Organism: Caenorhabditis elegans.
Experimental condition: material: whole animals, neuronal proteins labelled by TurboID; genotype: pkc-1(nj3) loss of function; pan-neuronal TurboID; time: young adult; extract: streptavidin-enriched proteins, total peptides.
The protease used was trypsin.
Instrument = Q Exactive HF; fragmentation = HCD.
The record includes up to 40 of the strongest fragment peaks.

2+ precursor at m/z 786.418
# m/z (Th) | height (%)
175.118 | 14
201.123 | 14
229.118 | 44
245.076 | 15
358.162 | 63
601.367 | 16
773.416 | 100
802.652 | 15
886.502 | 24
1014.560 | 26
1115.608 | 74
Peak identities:
175.118 y(1) +R
601.367 y(5)
773.416 y(7) +GD
886.502 y(8) +I
1014.560 y(9) +Q
1115.608 y(10) +T
229.118 b(2) +ID
358.162 b(3) +E
201.123 a(2)
245.076 int DE
Leading candidate: IDEVTQIGDVVVER (almost certain)
Modifications: none
Bond coverage: 8 of 13
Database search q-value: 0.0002
Organism: Caenorhabditis elegans
Residues whose order the peaks leave open: I1-D2, G8-D9, V10-E13